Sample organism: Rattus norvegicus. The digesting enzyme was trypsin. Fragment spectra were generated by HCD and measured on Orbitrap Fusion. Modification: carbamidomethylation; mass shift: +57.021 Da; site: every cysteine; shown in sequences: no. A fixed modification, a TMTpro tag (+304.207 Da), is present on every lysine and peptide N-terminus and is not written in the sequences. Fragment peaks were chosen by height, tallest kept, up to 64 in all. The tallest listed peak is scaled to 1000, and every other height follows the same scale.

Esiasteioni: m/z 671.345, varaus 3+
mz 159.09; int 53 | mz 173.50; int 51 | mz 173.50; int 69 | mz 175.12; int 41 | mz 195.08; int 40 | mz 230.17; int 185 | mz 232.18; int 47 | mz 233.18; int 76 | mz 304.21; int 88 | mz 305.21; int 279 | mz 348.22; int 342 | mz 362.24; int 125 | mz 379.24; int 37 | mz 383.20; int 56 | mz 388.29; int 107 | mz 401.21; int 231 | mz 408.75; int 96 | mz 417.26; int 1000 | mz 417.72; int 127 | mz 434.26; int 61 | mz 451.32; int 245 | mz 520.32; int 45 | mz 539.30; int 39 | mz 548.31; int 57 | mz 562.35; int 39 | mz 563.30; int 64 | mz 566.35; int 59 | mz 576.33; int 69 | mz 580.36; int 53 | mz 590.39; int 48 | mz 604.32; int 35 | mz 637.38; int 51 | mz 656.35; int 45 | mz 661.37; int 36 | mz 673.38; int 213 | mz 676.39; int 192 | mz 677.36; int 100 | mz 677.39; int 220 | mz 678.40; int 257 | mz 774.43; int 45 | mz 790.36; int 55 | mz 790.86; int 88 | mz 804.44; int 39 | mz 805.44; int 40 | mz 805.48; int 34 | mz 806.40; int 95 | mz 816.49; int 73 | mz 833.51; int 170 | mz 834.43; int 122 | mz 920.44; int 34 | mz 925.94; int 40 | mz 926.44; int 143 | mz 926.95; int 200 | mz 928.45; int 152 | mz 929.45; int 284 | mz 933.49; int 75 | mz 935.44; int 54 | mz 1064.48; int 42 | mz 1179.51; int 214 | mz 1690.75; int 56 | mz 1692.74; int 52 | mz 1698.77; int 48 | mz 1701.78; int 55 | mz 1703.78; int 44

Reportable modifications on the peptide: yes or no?
No, none to report.

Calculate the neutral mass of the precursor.
2011.013 Da, where the mass equals 3 times (m/z − 1.00728).

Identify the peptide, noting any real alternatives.
GWEEEEDPERK
Conf.: 99%

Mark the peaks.
159.09: imm(W)
304.21: y(2)++
305.21: cleaved tag
362.24: b(1)
383.20: int. PER
408.75: y(4)-NH3++
417.26: y(4)++
451.32: y(1)
520.32: a(2)
539.30: y(6)++
548.31: b(2)
590.39: y(2)-NH3
677.36: b(3)
806.40: b(4)
816.49: y(4)-NH3
833.51: y(4)
935.44: b(5)
1064.48: b(6)
1179.51: b(7)